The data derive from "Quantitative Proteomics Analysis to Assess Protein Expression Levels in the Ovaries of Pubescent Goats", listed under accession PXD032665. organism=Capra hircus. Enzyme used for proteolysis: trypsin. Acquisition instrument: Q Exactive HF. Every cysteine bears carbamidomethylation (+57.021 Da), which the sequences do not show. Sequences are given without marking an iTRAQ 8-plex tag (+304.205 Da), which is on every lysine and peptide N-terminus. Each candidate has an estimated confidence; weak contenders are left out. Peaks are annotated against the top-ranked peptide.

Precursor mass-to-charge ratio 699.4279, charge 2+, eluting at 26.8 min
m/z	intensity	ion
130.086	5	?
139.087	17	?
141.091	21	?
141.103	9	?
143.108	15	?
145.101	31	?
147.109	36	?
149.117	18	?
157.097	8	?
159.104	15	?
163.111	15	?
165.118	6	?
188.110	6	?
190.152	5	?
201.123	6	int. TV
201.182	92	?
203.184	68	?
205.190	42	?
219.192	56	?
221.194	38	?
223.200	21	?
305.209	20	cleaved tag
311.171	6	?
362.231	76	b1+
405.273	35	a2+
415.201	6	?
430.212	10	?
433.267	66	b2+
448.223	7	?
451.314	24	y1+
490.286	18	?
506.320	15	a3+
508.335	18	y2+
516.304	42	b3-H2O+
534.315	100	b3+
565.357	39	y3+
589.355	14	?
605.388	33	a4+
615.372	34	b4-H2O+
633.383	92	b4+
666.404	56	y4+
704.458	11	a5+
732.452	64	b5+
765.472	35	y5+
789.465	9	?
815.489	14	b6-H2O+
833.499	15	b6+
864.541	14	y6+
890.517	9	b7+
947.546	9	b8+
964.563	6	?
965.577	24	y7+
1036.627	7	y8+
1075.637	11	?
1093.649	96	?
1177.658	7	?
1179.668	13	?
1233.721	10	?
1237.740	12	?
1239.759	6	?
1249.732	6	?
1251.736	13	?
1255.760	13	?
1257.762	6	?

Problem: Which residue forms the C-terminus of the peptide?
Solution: That is lysine (K).

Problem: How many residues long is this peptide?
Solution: Peptide length = 9 residues.

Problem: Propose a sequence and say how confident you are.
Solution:
1. GATVVTGGK | 99%

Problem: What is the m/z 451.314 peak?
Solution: m/z 451.314 is identified as y1+, representing the last residue (K), charge 1+.

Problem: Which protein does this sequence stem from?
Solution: Succinate-semialdehyde dehydrogenase (A0A8C2RQ36), residues 394 to 402; number of other genes with the same peptide: 3.